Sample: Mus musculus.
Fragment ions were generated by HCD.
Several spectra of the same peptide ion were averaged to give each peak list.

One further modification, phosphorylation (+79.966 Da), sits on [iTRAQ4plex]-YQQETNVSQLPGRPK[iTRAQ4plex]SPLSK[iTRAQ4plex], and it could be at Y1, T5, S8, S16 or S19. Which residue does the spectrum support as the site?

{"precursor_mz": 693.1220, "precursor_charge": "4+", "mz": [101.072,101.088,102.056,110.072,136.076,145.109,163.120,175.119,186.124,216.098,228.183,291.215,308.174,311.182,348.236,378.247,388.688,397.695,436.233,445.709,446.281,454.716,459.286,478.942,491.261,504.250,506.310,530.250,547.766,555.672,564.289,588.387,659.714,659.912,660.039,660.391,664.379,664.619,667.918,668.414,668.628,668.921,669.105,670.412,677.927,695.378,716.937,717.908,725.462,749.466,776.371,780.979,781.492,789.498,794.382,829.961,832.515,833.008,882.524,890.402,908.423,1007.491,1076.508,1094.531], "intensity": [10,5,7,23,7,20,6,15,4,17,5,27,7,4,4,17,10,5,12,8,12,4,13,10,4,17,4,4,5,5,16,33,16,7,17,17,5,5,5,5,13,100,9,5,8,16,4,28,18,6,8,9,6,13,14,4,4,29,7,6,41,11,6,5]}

Answer: S16 ([iTRAQ4plex]-YQQETNVSQLPGRPK[iTRAQ4plex]S[Phospho]PLSK[iTRAQ4plex]). Placement on S16 fits y2 at 378.247 and y4 at 588.387; placement on S19 does not. y10^3 at 478.942, y10^2 at 717.908 and b8 at 1094.531 can be matched with the modification on S16, but not with it on S8. It is S16, and not T5, that fits y10^2 at 717.908, b5 at 794.382 and b6 at 908.423.

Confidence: near certain
Assignments: 291.215 is y1, 378.247 is y2, 588.387 is y4, 717.908 is y10^2, 478.942 is y10^3, 308.174 is b1, 436.233 is b2, 564.289 is b3, 794.382 is b5, 908.423 is b6, 1007.491 is b7, 1094.531 is b8, 668.921 is y10-H3PO4^2, 725.462 is y11-H3PO4^2, 789.498 is y12-H3PO4^2, 829.961 is y12-NH3^2, 833.008 is y13-H3PO4^2, 776.371 is b5-H2O, 890.402 is b6-H2O, 1076.508 is b8-H2O, 668.628 is p-H3PO4^4, 216.098 is TN internal, 311.182 is PGR internal, 101.072 is Q immonium, 102.056 is E immonium, 136.076 is Y immonium, 145.109 is whole tag